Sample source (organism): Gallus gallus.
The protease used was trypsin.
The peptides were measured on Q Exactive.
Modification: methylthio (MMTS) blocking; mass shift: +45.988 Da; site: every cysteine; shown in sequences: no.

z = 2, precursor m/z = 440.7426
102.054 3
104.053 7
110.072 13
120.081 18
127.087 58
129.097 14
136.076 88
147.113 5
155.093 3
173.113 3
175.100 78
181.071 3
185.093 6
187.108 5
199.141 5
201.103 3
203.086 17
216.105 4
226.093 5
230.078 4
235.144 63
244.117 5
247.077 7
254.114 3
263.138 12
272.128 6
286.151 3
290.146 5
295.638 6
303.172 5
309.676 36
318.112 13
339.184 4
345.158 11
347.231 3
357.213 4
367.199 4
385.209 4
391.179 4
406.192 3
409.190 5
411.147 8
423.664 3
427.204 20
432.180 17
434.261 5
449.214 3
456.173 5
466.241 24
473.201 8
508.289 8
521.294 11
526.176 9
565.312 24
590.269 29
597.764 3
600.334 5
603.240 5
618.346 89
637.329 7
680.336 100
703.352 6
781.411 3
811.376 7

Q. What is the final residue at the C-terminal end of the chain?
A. Lysine, written K.

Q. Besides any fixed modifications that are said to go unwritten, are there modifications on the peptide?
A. None.

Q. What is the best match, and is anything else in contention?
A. VYPSSLSK (prob. 90%); else VYPSSISK (prob. 10%)

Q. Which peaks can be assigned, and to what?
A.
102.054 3 ?
104.053 7 ?
110.072 13 ?
120.081 18 ?
127.087 58 ?
129.097 14 ?
136.076 88 imm Y
147.113 5 y1
155.093 3 ?
173.113 3 ?
175.100 78 ?
181.071 3 ?
185.093 6 ?
187.108 5 ?
199.141 5 ?
201.103 3 ?
203.086 17 ?
216.105 4 ?
226.093 5 ?
230.078 4 ?
235.144 63 a2
244.117 5 ?
247.077 7 ?
254.114 3 ?
263.138 12 b2
272.128 6 ?
286.151 3 ?
290.146 5 ?
295.638 6 ?
303.172 5 ?
309.676 36 y6 2+
318.112 13 ?
339.184 4 ?
345.158 11 ?
347.231 3 y3
357.213 4 ?
367.199 4 ?
385.209 4 int. PSSL
391.179 4 ?
406.192 3 ?
409.190 5 ?
411.147 8 ?
423.664 3 ?
427.204 20 ?
432.180 17 ?
434.261 5 y4
449.214 3 ?
456.173 5 ?
466.241 24 ?
473.201 8 ?
508.289 8 ?
521.294 11 y5
526.176 9 ?
565.312 24 ?
590.269 29 ?
597.764 3 ?
600.334 5 y6-H2O
603.240 5 ?
618.346 89 y6
637.329 7 ?
680.336 100 ?
703.352 6 ?
781.411 3 y7
811.376 7 ?
Probably co-isolated: AMDVYQR (2+, m/z 441.71): 203.086 [b2]; 318.112 [b3]; 466.241 [y3]; 565.312 [y4]; 680.336 [y5]; 811.376 [y6]